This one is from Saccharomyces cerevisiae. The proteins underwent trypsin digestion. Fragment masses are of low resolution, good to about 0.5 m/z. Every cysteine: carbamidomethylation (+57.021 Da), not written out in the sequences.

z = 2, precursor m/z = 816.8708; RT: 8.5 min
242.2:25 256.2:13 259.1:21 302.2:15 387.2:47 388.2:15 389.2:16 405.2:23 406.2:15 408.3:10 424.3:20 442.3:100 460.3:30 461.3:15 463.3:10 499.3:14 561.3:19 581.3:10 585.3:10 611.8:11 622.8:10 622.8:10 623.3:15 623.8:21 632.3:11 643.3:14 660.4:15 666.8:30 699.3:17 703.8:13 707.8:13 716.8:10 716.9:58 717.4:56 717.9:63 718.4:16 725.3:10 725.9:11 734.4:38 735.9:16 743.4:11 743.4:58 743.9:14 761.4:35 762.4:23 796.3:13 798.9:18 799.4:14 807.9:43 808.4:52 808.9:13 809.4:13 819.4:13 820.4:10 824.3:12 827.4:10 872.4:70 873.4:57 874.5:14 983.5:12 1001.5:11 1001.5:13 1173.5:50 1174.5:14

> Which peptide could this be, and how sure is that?
TVTSAGDEPDRVQEE
P(correct): 99%
Alternatives: n/a

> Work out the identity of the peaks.
259.1 = y2-H2O, 302.2 = b3, 387.2 = y3-H2O, 389.2 = b4, 405.2 = y3, 442.3 = b5-H2O, 460.3 = b5, 499.3 = b6-H2O, 622.8 = y11++, 632.3 = b7, 643.3 = y5-NH3, 660.4 = y5, 716.9 = y13++, 743.4 = b8-H2O, 761.4 = b8, 807.9 = parent-H2O++, 872.4 = y7, 983.5 = y8-H2O, 1001.5 = y8, 1173.5 = y10, 1174.5 = y10 13C

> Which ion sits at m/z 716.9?
Ion: y13++. m/z: 716.9. Corresponds to the last 13 residues (TSAGDEPDRVQEE), charge 2+.

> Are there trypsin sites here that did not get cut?
The missed-cleavage count is 1, with no cut after R11.

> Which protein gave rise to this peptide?
Uncharacterized plasma membrane protein YNL194C (YNL194C, P40169), residues 275 to 289.

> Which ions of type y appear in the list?
y3, y5, y7, y8, y10, y11 and y13.